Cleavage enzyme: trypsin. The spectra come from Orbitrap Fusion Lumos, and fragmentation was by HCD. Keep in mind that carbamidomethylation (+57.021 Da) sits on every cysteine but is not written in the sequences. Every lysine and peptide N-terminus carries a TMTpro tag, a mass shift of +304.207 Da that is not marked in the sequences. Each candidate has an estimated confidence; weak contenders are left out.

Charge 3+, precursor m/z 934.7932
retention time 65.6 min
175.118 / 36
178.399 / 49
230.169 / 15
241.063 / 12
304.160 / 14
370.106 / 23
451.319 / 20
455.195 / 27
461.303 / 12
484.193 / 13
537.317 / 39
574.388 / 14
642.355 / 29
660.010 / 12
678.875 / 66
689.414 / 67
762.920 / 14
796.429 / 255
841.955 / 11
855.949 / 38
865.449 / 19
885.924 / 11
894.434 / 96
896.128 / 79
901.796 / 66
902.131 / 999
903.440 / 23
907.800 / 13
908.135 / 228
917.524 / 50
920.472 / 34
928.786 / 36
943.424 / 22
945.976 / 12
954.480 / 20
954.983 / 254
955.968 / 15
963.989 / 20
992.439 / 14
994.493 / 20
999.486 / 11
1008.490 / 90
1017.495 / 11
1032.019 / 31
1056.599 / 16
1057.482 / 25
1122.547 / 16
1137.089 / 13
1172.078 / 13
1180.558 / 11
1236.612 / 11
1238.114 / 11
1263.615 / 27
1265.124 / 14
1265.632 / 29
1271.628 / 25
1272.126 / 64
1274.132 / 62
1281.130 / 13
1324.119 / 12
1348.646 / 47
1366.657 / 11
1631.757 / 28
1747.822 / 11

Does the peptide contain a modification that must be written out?
Yes. Present: phosphorylation on S16.

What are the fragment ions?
{"175.118": "y1", "304.160": "y2", "461.303": "b2", "537.317": "b7++", "574.388": "b3", "642.355": "y5", "678.875": "b10++", "689.414": "b4", "762.920": "b12++", "796.429": "y7", "855.949": "b14++", "865.449": "y8-H3PO4", "894.434": "y17-H3PO4++", "902.131": "p-H3PO4+++", "917.524": "b6", "920.472": "b15++", "928.786": "p-H2O+++", "943.424": "y17++", "954.983": "b16-H3PO4++", "994.493": "y9-H3PO4", "1008.490": "y19-H3PO4++", "1032.019": "b18-H3PO4++", "1056.599": "b7-NH3", "1057.482": "y19++", "1122.547": "y21-H3PO4++", "1137.089": "b20-H3PO4++", "1172.078": "y22-H3PO4++", "1180.558": "y11-H3PO4", "1265.632": "b22-H3PO4++", "1348.646": "y13-H3PO4", "1631.757": "y16-H3PO4"}

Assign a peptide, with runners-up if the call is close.
GVLDLDRPGEPAGEES[Phospho]PGPLQER (confident, 99%)

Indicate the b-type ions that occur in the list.
b2, b3, b4, b6, b7, b10, b12, b14 and b15.

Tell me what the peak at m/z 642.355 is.
The peak at m/z 642.355 is assigned to y5, which represents the last 5 residues (PLQER), charge 1+.

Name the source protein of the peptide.
Histone-lysine N-methyltransferase 2B (KMT2B, Q9UMN6), residues 2333 to 2355.

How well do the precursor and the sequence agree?
The calculated value is m/z 934.7925, and the resulting error is +0.7 ppm.